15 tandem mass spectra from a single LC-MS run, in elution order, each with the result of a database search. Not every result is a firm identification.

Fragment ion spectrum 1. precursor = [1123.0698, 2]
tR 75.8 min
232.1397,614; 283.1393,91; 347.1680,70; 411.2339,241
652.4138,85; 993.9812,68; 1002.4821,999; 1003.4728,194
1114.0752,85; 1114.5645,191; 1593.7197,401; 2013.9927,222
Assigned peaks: {"232.1397": "y2", "347.1680": "y3", "1593.7197": "y13", "1002.4821": "y17++", "652.4138": "b6", "2013.9927": "b17", "993.9812": "y17-NH3++", "1114.0752": "precursor-H2O++", "1114.5645": "precursor-NH3++", "283.1393": "internal PGQ", "411.2339": "internal KPGQ"}
Best hit: LKPGQKPQQTYVEQC[+57.0215]LN[+0.9840]GR, possible, 55%

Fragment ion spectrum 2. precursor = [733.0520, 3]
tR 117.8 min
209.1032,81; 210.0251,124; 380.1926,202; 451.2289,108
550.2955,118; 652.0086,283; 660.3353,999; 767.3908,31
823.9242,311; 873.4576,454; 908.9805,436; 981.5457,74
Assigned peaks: {"660.3353": "y11++", "767.3908": "y13++", "823.9242": "y14++", "873.4576": "y15++", "908.9805": "y16++", "652.0086": "y17+++", "380.1926": "b3", "451.2289": "b4", "550.2955": "b5", "209.1032": "internal HA"}
Best hit: LEHAVIVDPVRQEEFTASR via the M+1 peak, likely, 65%; or LEHAVVLDPVRQEEFTASR via the M+1 peak, unlikely, 25%

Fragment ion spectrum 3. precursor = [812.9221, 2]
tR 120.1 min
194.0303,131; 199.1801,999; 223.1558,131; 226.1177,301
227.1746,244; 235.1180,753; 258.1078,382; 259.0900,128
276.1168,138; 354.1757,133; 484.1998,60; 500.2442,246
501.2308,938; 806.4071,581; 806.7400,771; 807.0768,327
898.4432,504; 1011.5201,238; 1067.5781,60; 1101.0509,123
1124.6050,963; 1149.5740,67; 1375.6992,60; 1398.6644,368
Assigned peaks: {"276.1168": "y2", "501.2308": "y4", "1067.5781": "y9", "1398.6644": "y13", "227.1746": "b2", "1011.5201": "b10", "1124.6050": "b11", "258.1078": "y2-H2O", "259.0900": "y2-NH3", "484.1998": "y4-NH3", "199.1801": "a2", "226.1177": "internal PQ", "354.1757": "internal PQQ"}
Best hit: IIGGC[+57.0215]GPIDKLPQQQ[+0.9840], possible, 60%; or IIGGC[+57.0215]GPIDKLPQQ[+0.9840]Q, unlikely, 30%
Source protein: DUF4223 domain-containing protein (PP_1249, Q88NG0); Species: Pseudomonas putida

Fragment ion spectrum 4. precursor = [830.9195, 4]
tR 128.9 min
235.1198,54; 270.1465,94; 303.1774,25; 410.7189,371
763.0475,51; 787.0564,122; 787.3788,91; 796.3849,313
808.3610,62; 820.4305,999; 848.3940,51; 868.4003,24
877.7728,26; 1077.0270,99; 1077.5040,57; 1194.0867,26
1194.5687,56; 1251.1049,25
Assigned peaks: {"303.1774": "y2", "820.4305": "y7", "410.7189": "y7++", "1077.0270": "b19++", "796.3849": "b21+++", "235.1198": "internal PH"}
Best hit: IAGDYLKGQNDKGC[+57.0215]LIYNEPHIPPPPEQR via the M+1 peak, possible, 50%

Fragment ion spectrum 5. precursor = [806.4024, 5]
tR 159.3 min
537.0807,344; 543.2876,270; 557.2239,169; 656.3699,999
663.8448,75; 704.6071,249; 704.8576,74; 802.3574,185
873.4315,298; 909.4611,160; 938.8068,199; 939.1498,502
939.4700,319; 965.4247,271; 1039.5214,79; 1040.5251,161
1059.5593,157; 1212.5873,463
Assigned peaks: {"802.3574": "y7", "965.4247": "y8", "909.4611": "y16++", "873.4315": "y23+++", "938.8068": "y25+++", "543.2876": "b5", "656.3699": "b6", "1212.5873": "b11", "704.8576": "b13++", "557.2239": "internal PTEND"}
Best hit: IRTGDLPTENDPVELTNQNTPLKVNGMLYAC[+57.0215]TAHSR via the M+2 peak, possible, 55%

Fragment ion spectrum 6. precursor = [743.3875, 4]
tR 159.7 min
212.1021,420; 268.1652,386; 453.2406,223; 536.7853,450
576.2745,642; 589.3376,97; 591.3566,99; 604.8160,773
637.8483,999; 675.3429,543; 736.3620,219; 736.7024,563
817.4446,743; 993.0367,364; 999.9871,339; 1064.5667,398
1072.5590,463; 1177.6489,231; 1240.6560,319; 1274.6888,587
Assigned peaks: {"576.2745": "y5", "675.3429": "y6", "1064.5667": "b10", "1177.6489": "b11", "589.3376": "b11++", "1240.6560": "b25++", "817.4446": "b16-NH3++"}
Best hit: TATVDRAHLVLPAASFAEGDGTLVSQEGR via the M+2 peak, possible, 60%

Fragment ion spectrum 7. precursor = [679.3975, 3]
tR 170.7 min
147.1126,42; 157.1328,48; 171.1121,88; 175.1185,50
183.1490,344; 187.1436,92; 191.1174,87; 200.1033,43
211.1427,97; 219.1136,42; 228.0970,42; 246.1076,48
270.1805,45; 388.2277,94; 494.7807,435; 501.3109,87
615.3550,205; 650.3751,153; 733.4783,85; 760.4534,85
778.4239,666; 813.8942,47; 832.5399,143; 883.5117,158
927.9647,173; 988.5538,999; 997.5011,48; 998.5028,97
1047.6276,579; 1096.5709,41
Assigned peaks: {"175.1185": "y1", "388.2277": "y3", "501.3109": "y4", "615.3550": "y5", "778.4239": "y6", "988.5538": "y8", "494.7807": "y8++", "883.5117": "y15++", "171.1121": "b2", "270.1805": "b3", "832.5399": "b8", "1047.6276": "b10", "183.1490": "internal PI-CO", "211.1427": "internal PI"}
Best hit: LGVPRPIVSQPLYNIVNR via the M+1 peak, confident, 99%
Elemental formula: C93H155N27O24; Theoretical neutral mass: 2034.1738 Da; Source protein: Oxidoreductase (PP_3174, Q88I28); Species: Pseudomonas putida

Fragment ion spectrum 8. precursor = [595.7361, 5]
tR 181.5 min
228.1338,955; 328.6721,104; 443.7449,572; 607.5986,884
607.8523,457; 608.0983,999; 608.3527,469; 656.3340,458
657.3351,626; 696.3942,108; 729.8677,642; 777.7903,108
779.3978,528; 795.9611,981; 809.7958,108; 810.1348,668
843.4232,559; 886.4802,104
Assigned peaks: {"656.3340": "y6", "328.6721": "y6++", "795.9611": "y14++", "809.7958": "y22+++", "657.3351": "y6 13C", "810.1348": "y22+++ 13C"}
Best hit: GFNLNPDLGVNLKPMLRPVLKPATPDR via the M+2 peak, possible, 55%

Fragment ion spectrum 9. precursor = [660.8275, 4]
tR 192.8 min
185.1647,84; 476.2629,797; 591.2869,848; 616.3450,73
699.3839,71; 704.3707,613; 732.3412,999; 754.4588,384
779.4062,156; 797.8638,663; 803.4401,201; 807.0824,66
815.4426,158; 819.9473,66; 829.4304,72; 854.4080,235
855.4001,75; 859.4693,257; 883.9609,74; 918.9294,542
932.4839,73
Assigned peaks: {"476.2629": "y4", "591.2869": "y5", "704.3707": "y6", "803.4401": "y7", "932.4839": "y8", "732.3412": "b15++", "797.8638": "b16++", "854.4080": "b17++", "918.9294": "b18++"}
Best hit: TGREMGHLAQNGPGGMLEVLDGFPR via the M+1 peak, probable, 90%
Elemental formula: C112H179N35O35S2; Theoretical neutral mass: 2638.2744 Da; Source protein: Coenzyme PQQ synthesis protein B (pqqB, Q88QV5); Species: Pseudomonas putida

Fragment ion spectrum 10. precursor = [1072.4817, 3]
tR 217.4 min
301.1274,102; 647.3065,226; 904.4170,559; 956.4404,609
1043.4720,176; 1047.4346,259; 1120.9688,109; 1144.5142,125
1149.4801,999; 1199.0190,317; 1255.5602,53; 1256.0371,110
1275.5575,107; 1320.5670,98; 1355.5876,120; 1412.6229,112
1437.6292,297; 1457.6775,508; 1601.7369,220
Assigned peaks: {"647.3065": "y7", "956.4404": "y10", "1043.4720": "y11", "1144.5142": "y12", "1275.5575": "y13", "1412.6229": "y14", "1047.4346": "y21++", "1120.9688": "y22++", "1149.4801": "y23++", "1199.0190": "y24++", "1255.5602": "y25++", "1355.5876": "y27++", "301.1274": "internal YH"}
Best hit: GATIYAELVGFGMSGDAYHMTSPPDTGDGAAR, likely, 65%; or GATIYAELVGFGM[+15.9949]SGDAFHMTSPPDTGDGAAR, unlikely, 20%

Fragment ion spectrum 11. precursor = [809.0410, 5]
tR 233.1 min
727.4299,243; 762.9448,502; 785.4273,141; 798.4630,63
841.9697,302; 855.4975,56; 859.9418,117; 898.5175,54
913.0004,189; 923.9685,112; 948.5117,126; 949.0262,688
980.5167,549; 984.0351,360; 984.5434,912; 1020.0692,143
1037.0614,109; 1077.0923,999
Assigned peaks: {"727.4299": "y14++", "762.9448": "y15++", "798.4630": "y16++", "855.4975": "y17++", "913.0004": "y18++", "948.5117": "y19++", "984.0351": "y20++", "859.9418": "b15++", "923.9685": "b16++", "980.5167": "b17++", "1037.0614": "b18++", "984.5434": "y20++ 13C"}
Best hit: LQVIVDHALKGEHYDQLIAADNAAGNQVVRDAIAALVK via the M+2 peak, likely, 75%; or IQVIVDHALKGEHYDQLIAADNAAGNQVVRDAIAALVK via the M+2 peak, unlikely, 10%

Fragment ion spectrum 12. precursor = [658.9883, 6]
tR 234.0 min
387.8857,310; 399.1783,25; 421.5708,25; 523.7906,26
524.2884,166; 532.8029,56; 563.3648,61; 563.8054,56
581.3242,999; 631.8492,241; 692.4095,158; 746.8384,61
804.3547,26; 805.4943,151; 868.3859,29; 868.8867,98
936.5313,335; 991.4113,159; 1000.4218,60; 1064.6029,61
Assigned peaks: {"563.3648": "y4", "692.4095": "y5", "805.4943": "y6", "936.5313": "y7", "1064.6029": "y8", "532.8029": "y8++", "581.3242": "y9++", "387.8857": "y9+++", "631.8492": "y10++", "421.5708": "y10+++", "399.1783": "b3", "746.8384": "b12++", "868.3859": "b14++", "991.4113": "b16++", "523.7906": "y8-H2O++", "524.2884": "y8-NH3++", "868.8867": "b14++ 13C"}
Best hit: NHFQSLQQHWDANEMDKISEFVTPQMLEFLKR via the M+2 peak, possible, 55%; or NHFQSLQQHWDAN[+0.9840]EMDKISEFVTPQMLEFLKR via the M+1 peak, unlikely, 25%

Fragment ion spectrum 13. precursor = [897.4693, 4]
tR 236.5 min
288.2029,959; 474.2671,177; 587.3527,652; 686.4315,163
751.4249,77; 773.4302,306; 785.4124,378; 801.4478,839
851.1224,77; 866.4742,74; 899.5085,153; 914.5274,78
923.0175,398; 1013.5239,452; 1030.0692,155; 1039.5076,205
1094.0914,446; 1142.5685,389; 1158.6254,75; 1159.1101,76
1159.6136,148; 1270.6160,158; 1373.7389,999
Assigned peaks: {"288.2029": "y2", "474.2671": "y4", "587.3527": "y5", "686.4315": "y6", "801.4478": "y7", "914.5274": "y8", "1373.7389": "y13", "751.4249": "y14++", "866.4742": "y16++", "923.0175": "y17++", "1030.0692": "y19++", "1094.0914": "y21++", "1158.6254": "y22++", "785.4124": "b7", "1013.5239": "b9", "1142.5685": "b10", "1270.6160": "b11"}
Best hit: EAVRESLLDEQEGADVLMVKPAGAYLDVIADIR via the M+1 peak, confident, 99%
Elemental formula: C156H257N41O53S; Theoretical neutral mass: 3584.8396 Da; Source protein: Delta-aminolevulinic acid dehydratase (hemB, Q88IT6); Species: Pseudomonas putida

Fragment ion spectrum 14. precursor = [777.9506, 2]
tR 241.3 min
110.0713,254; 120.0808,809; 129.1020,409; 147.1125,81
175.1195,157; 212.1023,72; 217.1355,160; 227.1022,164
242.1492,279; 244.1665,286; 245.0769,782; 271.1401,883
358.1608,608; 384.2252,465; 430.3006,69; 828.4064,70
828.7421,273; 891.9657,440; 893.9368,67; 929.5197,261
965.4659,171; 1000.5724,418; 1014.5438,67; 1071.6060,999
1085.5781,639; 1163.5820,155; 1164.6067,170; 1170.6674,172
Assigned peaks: {"147.1125": "y1", "430.3006": "y4", "929.5197": "y9", "1000.5724": "y10", "1071.6060": "y11", "1170.6674": "y12", "271.1401": "b3", "384.2252": "b4", "129.1020": "y1-H2O", "1164.6067": "b13-NH3", "242.1492": "internal VAA", "358.1608": "internal EEV"}
Best hit: AAQLVAAAEEVAGLIK via the M+1 peak, probable, 90%
Elemental formula: C69H120N18O22; Theoretical neutral mass: 1552.8825 Da; Source protein: YicC family protein (PP_5295, Q88C88); Species: Pseudomonas putida

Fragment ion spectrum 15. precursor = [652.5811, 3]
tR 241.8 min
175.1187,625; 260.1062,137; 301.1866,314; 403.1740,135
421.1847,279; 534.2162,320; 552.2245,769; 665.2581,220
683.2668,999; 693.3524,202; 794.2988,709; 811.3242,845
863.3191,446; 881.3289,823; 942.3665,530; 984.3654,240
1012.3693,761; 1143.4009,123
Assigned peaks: {"175.1187": "y1", "421.1847": "y3", "552.2245": "y4", "683.2668": "y5", "811.3242": "y6", "942.3665": "y7", "403.1740": "b3", "534.2162": "b4", "665.2581": "b5", "794.2988": "b6", "881.3289": "b7", "1012.3693": "b8", "1143.4009": "b9", "863.3191": "b7-H2O", "260.1062": "internal MQ"}
Best hit: RMDMMESMMQMMMDR via the M+2 peak, confident, 99%
Elemental formula: C73H128N22O24S8; Theoretical neutral mass: 1952.7238 Da; Source protein: Uncharacterized protein (PP_5391, Q88BZ2); Species: Pseudomonas putida

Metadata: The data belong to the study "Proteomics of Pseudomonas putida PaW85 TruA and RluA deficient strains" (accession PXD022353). The sample was sourced from Pseudomonas putida KT2440. Conditions of this sample: strain: PaW85 (KT2440 isogenic); material: whole cells; genotype: truA deletion; medium: M9 glucose + casamino acids; time: mid-log phase. The proteins were cleaved with trypsin. What were the spectra measured on? LTQ Orbitrap XL.